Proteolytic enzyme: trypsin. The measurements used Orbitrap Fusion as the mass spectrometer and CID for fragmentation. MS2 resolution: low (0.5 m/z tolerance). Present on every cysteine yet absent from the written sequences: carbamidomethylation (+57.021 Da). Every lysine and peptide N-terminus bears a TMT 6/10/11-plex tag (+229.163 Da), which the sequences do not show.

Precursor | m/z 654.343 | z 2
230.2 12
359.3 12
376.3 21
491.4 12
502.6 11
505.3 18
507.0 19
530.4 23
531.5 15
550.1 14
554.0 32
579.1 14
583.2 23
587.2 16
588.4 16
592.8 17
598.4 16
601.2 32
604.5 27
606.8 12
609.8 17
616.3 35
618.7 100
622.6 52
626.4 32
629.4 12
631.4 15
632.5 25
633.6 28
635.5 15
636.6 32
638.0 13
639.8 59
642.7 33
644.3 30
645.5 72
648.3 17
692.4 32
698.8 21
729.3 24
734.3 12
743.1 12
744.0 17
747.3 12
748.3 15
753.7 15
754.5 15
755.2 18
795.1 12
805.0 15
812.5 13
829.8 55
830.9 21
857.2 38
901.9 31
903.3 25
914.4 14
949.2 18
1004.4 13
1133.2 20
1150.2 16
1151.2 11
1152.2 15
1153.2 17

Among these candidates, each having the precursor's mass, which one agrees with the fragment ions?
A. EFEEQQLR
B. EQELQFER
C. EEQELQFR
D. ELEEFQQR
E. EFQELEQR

B, sequence EQELQFER. In terms of matched b and y ions, the counts are 4 for A, 9 for B, 5 for C, 4 for D and 3 for E.

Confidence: confident
Ion assignments: precursor-H2O++ at 645.5, b3 at 616.3, y5 at 692.4, b4 at 729.3, a3 at 588.4, b3-H2O at 598.4, y4 at 579.1, b6 at 1004.4, b1 at 359.3